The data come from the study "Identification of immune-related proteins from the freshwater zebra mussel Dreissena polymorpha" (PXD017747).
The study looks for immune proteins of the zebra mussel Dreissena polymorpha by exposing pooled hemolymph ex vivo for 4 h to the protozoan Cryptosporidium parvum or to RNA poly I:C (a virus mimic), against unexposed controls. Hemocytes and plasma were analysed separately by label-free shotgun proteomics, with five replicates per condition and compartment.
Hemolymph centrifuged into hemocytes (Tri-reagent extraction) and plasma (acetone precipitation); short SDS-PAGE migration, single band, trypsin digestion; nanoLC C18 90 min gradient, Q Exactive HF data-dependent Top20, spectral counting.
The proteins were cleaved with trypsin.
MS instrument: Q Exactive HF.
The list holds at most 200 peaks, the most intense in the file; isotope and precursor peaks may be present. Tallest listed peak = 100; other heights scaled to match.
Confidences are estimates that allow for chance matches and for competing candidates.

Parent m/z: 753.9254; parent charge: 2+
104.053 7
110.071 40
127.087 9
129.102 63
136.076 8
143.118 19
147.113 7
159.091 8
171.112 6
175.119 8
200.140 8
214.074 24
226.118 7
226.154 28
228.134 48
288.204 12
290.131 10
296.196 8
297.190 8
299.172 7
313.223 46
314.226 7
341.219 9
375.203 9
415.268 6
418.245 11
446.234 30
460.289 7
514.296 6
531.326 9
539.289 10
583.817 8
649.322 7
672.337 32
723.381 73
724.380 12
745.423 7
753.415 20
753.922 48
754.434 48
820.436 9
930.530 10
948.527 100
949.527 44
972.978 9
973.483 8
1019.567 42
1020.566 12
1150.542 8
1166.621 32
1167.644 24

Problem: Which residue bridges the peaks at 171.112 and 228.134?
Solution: The spacing of 57.022 matches glycine (G), whose residue mass is 57.021.

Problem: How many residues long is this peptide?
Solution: Peptide length = 15 residues.

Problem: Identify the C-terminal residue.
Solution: K (lysine).

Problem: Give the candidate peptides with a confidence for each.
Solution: LGGIFAPKPSTGPHK [99%]

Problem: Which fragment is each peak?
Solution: 110.071 (immonium H) | 129.102 (y1-H2O) | 143.118 (a2) | 147.113 (y1) | 171.112 (b2) | 200.140 (a3) | 226.154 (internal PK) | 228.134 (b3) | 297.190 (internal APK) | 313.223 (a4) | 314.226 (a4 iso1) | 341.219 (b4) | 375.203 (internal GGIF) | 539.289 (y5) | 583.817 (y11(2+)) | 723.381 (y7) | 724.380 (y7 iso1) | 745.423 (prec-NH3(2+)) | 753.922 (prec(2+)) | 930.530 (y9-H2O) | 948.527 (y9) | 949.527 (y9 iso1) | 1019.567 (y10) | 1020.566 (y10 iso1) | 1166.621 (y11)

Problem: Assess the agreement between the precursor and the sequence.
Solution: The expected m/z is 753.9250, making the error +0.5 ppm.

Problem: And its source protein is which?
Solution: 40S ribosomal protein S4 (DPMN_049234, A0A9D4HLY9), residues 24 to 38; the same sequence is also encoded elsewhere (other genes: 1).

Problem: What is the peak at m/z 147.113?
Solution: Ion: y1. m/z: 147.113. Corresponds to the last residue (K), charge 1+.